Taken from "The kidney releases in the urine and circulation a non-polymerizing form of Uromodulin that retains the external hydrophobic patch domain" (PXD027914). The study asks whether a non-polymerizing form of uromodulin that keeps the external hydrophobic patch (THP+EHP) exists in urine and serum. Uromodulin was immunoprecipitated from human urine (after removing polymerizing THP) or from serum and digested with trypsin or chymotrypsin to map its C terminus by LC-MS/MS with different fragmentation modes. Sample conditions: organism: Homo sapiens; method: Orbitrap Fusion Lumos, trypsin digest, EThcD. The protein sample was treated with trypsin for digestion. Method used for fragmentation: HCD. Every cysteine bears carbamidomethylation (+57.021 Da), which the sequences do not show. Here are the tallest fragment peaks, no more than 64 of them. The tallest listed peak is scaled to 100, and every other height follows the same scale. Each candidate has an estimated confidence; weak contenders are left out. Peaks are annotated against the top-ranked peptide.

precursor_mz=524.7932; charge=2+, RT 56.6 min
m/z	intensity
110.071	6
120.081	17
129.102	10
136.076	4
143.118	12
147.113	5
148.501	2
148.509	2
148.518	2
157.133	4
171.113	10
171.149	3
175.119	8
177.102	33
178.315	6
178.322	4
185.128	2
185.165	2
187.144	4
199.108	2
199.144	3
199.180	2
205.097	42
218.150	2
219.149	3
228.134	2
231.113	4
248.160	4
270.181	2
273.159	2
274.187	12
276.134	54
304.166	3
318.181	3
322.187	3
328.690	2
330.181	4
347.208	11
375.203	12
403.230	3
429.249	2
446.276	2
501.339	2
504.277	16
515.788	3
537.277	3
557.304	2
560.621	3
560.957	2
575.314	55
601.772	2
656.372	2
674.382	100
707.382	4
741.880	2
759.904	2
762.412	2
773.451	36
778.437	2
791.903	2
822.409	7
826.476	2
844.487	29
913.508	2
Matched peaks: y1 +R (175.119) | y2 +V (274.187) | y3 +E (403.230) | y4 +T (504.277) | y5 +A (575.314) | y6 +V (674.382) | y7 +V (773.451) | y8 +A (844.487) | b2 +GF (205.097) | b3 +A (276.134) | b4 +V (375.203) | y5-H2O (557.304) | y6-H2O (656.372) | y6-H2O++ (328.690) | y8-H2O (826.476) | a2 (177.102) | a4 (347.208) | p-H2O++ (515.788) | int AV-CO (143.118) | int AV (171.113) | int VV-CO (171.149) | int VV (199.144) | int AVV (270.181) | int FAV (318.181) | F immonium (120.081)
Best match: GFAVVATEVR
Reliability: very high, 99%
Alternative assignments: none found
Monoisotopic mass: 1047.5713 Da
Precursor error: +0.5 ppm
Explained intensity: 80%
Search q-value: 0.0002
Precursor neutral mass: 1047.572 Da
Residues the ladder does not order: G1-F2